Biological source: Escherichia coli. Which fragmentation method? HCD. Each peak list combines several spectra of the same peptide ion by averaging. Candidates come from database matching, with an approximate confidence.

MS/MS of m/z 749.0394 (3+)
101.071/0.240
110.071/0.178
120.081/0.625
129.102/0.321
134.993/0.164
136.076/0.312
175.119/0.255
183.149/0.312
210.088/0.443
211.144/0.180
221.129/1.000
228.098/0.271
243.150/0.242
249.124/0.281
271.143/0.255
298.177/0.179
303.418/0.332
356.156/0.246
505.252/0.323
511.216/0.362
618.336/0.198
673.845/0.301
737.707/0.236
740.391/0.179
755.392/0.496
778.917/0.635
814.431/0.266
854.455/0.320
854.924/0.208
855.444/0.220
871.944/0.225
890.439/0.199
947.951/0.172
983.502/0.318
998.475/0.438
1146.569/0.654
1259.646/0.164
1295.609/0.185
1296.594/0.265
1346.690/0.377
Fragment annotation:
- 101.071: imm. Q
- 110.071: imm. H
- 120.081: imm. F
- 136.076: imm. Y
- 175.119: y_1
- 183.149: internal-PI-CO
- 210.088: b_2-H2O
- 211.144: internal-PI
- 228.098: b_2
- 298.177: internal-PIS
- 356.156: b_3
- 505.252: y_4
- 618.336: y_5
- 673.845: y_11(2+)
- 755.392: y_6
- 778.917: y_13(2+)
- 814.431: y_14(2+)
- 854.455: y_7
- 871.944: y_15(2+)
- 890.439: b_16-H2O(2+)
- 983.502: y_8
- 1146.569: y_9
- 1259.646: y_10
- 1346.690: y_11
Leading candidate: [Acetyl]-ANQFDAPISIYEVHLGSWR (firm, 99%)
Calculated mass: 2244.0964 Da
Bond coverage: 14 of 18
Protein's organism: Escherichia coli
Stretches of unproven order: A1-N2, P7-I8, G16-W18